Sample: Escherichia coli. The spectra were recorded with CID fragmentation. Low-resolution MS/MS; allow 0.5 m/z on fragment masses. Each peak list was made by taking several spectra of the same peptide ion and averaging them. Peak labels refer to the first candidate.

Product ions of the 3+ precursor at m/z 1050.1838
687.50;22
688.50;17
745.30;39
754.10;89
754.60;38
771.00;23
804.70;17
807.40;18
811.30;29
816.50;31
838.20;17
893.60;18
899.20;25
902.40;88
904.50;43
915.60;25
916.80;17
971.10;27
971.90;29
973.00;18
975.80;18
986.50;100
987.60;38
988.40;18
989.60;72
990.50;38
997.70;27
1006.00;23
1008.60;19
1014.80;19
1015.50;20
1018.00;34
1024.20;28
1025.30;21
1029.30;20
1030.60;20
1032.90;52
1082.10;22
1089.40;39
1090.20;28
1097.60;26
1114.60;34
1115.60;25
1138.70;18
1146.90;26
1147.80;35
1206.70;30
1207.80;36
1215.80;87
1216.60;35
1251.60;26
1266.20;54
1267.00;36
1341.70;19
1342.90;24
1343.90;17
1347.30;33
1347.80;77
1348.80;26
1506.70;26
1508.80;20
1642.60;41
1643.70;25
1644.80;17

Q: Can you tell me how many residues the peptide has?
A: The peptide is 29 residues long.

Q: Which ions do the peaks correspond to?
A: 687.50 (y6+); 754.10 (y14++); 816.50 (y7+); 899.20 (b17++ or y25+++); 904.50 (y17++); 915.60 (y8+); 975.80 (y27+++); 986.50 (y9+); 987.60 (y9+ 13C); 989.60 (y19++); 1018.00 (b19++); 1082.10 (b20++); 1089.40 (y21++); 1097.60 (y10-NH3+); 1114.60 (y10+); 1115.60 (y10+ 13C); 1206.70 (y23-H2O++); 1215.80 (y23++); 1251.60 (y11+); 1266.20 (y24++); 1341.70 (b12+); 1347.80 (y25++); 1506.70 (y14+); 1642.60 (b15+); 1643.70 (b15+ 13C)

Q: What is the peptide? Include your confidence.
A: Q[Gln->pyro-Glu]IMVYTHDSIGLGEDGPTHQAVEQLASLR 0.99

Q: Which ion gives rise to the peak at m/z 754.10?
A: m/z 754.10 is labelled y14++, which refers to the last 14 residues (GPTHQAVEQLASLR), charge 2+.